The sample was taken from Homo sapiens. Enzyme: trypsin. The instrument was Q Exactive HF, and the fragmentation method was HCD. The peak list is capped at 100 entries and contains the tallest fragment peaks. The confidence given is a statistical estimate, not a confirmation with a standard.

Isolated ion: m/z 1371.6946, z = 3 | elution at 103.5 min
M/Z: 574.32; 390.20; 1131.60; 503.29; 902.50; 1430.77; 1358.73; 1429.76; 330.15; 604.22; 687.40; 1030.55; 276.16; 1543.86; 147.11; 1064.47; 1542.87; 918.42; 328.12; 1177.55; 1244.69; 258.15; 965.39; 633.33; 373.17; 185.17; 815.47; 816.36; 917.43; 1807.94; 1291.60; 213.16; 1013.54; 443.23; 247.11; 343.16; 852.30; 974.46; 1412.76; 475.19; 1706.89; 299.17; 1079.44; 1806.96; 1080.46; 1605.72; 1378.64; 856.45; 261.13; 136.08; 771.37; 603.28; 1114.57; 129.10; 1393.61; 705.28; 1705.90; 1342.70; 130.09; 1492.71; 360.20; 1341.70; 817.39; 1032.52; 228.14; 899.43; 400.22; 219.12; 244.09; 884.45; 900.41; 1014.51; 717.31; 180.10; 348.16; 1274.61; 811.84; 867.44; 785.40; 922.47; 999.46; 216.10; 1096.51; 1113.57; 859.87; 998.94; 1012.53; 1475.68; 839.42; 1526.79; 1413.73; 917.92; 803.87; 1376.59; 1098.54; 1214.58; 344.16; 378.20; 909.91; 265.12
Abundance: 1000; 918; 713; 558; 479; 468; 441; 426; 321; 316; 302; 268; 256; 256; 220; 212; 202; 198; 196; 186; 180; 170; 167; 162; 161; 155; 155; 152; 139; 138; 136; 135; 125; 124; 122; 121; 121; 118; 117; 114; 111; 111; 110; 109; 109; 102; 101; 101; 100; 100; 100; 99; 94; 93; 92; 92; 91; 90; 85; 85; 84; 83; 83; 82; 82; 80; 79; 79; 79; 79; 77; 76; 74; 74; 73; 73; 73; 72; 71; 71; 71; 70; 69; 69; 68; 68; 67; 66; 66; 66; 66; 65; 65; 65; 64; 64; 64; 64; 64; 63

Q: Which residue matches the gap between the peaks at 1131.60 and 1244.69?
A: The two peaks differ by 113.09; this matches leucine or isoleucine (L/I), residue mass 113.08.

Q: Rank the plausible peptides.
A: IVPDDFETM(+15.99)LNSNINDLLM(+15.99)VTYLANLTQSQIALNEK (confidence 99%)

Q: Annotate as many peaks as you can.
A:
  129.10 y1-H2O+
  130.09 y1-NH3+
  136.08 imm. Y
  147.11 y1+
  185.17 a2+
  213.16 b2+
  216.10 int(QS)
  219.12 int(M(+15.99)V-CO)
  228.14 int(LN)
  244.09 int(NE)
  247.11 int(M(+15.99)V)
  258.15 y2-H2O+
  261.13 int(M(+15.99)L)
  265.12 int(TY)
  276.16 y2+
  299.17 int(LAN)
  328.12 int(PDD)
  330.15 int(M(+15.99)VT-H2O)
  343.16 int(IND)
  344.16 int(QSQ)
  348.16 int(M(+15.99)VT)
  360.20 int(LM(+15.99)V)
  373.17 y3-NH3+
  378.20 int(TYL)
  390.20 y3+
  400.22 int(ANLT)
  443.23 y8-NH3++
  475.19 int(PDDF)
  503.29 y4+
  574.32 y5+
  687.40 y6+
  705.28 int(PDDFET)
  815.47 y7+
  816.36 b7+
  899.43 b8-H2O+
  902.50 y8+
  917.43 b8+
  1012.53 y9-H2O+
  1013.54 y9-NH3+
  1030.55 y9+
  1064.47 b9+
  1113.57 y10-H2O+
  1114.57 y10-NH3+
  1131.60 y10+
  1177.55 b10+
  1244.69 y11+
  1291.60 b11+
  1341.70 y12-NH3+
  1342.70 y12-NH3+ isotope
  1358.73 y12+
  1378.64 b12+
  1412.76 y13-NH3+
  1429.76 y13+
  1430.77 y13+ isotope
  1542.87 y14+
  1543.86 y14+ isotope
  1605.72 b14+
  1705.90 y15+
  1706.89 y15+ isotope
  1806.96 y16+
  1807.94 y16+ isotope

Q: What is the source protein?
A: Eukaryotic translation initiation factor 3 subunit F (EIF3F, O00303), residues 318 to 353.

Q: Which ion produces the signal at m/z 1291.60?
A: Ion: b11+. m/z: 1291.60. Corresponds to the first 11 residues (IVPDDFETMLN), charge 1+.